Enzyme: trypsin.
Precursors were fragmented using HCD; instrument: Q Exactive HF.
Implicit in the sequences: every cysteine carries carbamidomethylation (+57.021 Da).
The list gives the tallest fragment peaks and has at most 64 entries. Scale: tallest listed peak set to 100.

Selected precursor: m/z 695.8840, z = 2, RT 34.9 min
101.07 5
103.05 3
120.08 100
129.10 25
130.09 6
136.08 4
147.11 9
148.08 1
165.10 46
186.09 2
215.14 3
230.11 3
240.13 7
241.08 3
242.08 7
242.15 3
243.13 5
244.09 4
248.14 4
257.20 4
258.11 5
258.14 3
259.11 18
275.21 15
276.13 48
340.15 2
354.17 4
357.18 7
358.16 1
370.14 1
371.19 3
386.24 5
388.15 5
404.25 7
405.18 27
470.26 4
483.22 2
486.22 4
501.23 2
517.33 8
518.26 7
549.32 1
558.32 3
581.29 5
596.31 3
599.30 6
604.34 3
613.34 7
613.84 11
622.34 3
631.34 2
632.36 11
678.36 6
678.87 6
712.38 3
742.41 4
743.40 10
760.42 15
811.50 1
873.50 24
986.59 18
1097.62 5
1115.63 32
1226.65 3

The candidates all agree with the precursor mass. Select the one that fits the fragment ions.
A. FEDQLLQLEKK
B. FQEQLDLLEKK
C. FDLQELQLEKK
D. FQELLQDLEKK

Select D (FQELLQDLEKK). Matched b and y ion counts: 5 for A, 10 for B, 5 for C and 15 for D.

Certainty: confident, 99%
Peak annotations: 147.11 (y1 +K); 275.21 (y2 +K); 404.25 (y3 +E); 517.33 (y4 +L); 632.36 (y5 +D); 760.42 (y6 +Q); 873.50 (y7 +L); 986.59 (y8 +L); 1115.63 (y9 +E); 558.32 (y9 2+); 622.34 (y10 2+ +Q); 276.13 (b2 +FQ); 405.18 (b3 +E); 518.26 (b4 +L); 631.34 (b5 +L); 129.10 (y1-H2O); 130.09 (y1-NH3); 257.20 (y2-H2O); 386.24 (y3-H2O); 742.41 (y6-H2O); 743.40 (y6-NH3); 1097.62 (y9-H2O); 549.32 (y9-H2O 2+); 613.84 (y10-NH3 2+); 259.11 (b2-NH3); 388.15 (b3-NH3); 501.23 (b4-NH3); 248.14 (a2); 215.14 (int EL-CO); 230.11 (int QE-CO); 240.13 (int EK-H2O); 242.15 (int LQ); 243.13 (int EL); 244.09 (int QD); 258.11 (int QE); 258.14 (int EK); 340.15 (int DLE-H2O); 357.18 (int LQD); 358.16 (int DLE); 371.19 (int QEL); 470.26 (int LLQD); 486.22 (int QDLE); 101.07 (Q immonium); 120.08 (F immonium)